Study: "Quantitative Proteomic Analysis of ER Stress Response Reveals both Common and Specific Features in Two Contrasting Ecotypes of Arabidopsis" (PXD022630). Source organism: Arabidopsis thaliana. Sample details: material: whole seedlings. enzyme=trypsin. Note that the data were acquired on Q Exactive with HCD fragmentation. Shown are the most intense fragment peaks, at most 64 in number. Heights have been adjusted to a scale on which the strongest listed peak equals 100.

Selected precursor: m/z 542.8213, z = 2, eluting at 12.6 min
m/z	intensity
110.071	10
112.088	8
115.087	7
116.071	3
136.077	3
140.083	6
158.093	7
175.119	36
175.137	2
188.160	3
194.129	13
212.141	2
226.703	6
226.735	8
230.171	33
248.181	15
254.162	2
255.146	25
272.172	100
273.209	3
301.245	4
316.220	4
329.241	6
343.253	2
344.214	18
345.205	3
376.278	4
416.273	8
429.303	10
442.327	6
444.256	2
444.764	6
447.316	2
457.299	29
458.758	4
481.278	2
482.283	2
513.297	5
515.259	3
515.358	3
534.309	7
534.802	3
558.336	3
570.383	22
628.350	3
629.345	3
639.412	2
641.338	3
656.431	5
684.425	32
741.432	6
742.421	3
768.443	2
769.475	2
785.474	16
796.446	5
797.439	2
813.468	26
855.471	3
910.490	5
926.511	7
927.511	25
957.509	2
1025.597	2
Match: (tmt)-NLLNEPR
Match confidence: 0.90
Modifications: a TMT 6/10/11-plex tag on the N-terminus | Calculated mass: 1083.6239 Da | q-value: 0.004 | Neutral mass: 1083.628 Da | Order not fixed by the main ion series: none
Assignments:
imm(R-NH3): 112.088
y_1-NH3: 158.093
y_1: 175.119
cleaved tag: 230.171
y_2-H2O: 254.162
y_2-NH3: 255.146
y_2: 272.172
a_1: 316.220
b_1: 344.214
a_2: 429.303
b_2: 457.299
y_4: 515.259
p-NH3^2: 534.309
p-NH3^2 M+1: 534.802
b_3: 570.383
a_4: 656.431
b_4: 684.425
y_6: 741.432
a_5: 785.474
b_5-NH3: 796.446
b_5-NH3 M+1: 797.439
b_5: 813.468